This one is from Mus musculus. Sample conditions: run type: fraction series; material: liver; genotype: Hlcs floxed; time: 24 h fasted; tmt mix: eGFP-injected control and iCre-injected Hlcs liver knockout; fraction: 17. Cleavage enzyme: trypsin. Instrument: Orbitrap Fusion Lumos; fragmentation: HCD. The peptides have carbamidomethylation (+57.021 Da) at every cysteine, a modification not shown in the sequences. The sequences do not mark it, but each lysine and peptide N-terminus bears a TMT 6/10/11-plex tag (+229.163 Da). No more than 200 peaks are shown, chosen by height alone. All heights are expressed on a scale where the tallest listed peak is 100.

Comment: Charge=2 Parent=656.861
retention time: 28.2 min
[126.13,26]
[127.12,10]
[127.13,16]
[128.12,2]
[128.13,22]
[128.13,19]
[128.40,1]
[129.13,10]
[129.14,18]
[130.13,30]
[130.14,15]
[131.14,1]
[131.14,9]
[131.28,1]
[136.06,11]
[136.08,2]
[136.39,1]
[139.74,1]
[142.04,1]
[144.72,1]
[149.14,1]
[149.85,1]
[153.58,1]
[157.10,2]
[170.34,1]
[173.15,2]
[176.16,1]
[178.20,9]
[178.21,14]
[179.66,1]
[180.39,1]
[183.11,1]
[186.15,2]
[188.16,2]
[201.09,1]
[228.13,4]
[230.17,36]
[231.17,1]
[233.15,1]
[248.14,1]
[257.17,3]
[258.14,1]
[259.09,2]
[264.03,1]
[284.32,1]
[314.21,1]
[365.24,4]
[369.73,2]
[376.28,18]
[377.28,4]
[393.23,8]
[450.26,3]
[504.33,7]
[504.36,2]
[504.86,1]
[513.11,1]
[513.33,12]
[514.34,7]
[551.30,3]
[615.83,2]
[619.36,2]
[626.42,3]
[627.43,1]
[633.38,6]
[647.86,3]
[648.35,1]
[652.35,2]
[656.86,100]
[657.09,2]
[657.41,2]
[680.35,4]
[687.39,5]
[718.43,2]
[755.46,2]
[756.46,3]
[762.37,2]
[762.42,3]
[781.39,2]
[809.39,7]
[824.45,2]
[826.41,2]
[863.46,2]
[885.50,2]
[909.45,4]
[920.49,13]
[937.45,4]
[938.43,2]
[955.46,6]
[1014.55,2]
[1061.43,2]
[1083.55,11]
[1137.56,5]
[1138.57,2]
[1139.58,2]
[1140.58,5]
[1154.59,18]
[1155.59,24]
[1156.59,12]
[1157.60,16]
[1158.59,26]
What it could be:
#1 YGTEEQK - 99%
Molecular formula: C52[13C]8H95N11[15N]2O19 | Calculated mass: 1311.7076 Da | Intensity explained: 61% | Backbone bonds with an ion: 6 of 6 | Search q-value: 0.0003 | Neutral mass: 1311.707 Da | Residues whose order the peaks leave open: none
Identified fragments: 656.86 is precursor++, 230.17 is tag ion, 130.13 is reporter ion, 126.13 is reporter ion, 128.13 is reporter ion, 128.13 is reporter ion, 129.14 is reporter ion, 376.28 is y1, 127.13 is reporter ion, 130.14 is reporter ion, 920.49 is y6, 127.12 is reporter ion, 129.13 is reporter ion, 131.14 is reporter ion, 393.23 is b1, 809.39 is b5, 504.33 is y2, 633.38 is y3, 680.35 is b4, 937.45 is b6, 365.24 is a1, 909.45 is a6, 377.28 is y1 13C, 551.30 is b3, 762.42 is y4, 647.86 is precursor-H2O++, 450.26 is b2, 781.39 is a5, 863.46 is y5, 136.08 is immonium Y, 652.35 is a4, 128.12 is reporter ion, 648.35 is precursor-NH3++, 231.17 is tag ion 13C, 131.14 is reporter ion